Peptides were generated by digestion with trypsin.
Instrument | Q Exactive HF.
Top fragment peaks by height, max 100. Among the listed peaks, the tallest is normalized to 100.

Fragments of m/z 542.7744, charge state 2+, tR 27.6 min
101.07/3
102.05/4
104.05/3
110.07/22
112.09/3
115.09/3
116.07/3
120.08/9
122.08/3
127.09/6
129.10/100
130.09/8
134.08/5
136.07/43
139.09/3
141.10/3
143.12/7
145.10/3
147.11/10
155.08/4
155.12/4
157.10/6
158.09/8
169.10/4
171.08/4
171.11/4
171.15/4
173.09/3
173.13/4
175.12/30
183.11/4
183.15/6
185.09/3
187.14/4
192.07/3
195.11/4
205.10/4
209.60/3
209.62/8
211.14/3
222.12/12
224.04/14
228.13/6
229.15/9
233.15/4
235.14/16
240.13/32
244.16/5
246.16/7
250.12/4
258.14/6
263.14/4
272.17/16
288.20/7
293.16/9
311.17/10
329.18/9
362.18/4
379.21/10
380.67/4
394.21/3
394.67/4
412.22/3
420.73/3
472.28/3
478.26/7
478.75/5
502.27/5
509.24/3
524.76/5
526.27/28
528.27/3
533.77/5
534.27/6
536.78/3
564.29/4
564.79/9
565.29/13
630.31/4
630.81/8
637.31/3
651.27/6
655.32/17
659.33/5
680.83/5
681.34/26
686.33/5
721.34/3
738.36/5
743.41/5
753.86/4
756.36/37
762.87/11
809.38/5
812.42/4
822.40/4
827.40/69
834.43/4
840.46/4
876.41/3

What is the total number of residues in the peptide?
9 residues long.

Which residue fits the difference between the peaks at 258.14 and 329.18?
Spacing 71.04 -> alanine (A), residue mass 71.04.

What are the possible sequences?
{"EKATEFGFR": "99%"}

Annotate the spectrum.
102.05  a1
112.09  imm(R-NH3)
120.08  imm(F)
158.09  y1-NH3
175.12  y1
240.13  b2-H2O
258.14  b2
311.17  b3-H2O
329.18  b3
362.18  y3-NH3
379.21  y3
412.22  b4-H2O
478.26  y8++
509.24  y4-NH3
526.27  y4
533.77  parent-H2O++
534.27  parent-H2O++ isotope
637.31  y5-H2O
655.32  y5
756.36  y6
809.38  y7-H2O
827.40  y7

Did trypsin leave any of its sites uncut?
The peptide has 1, after K2.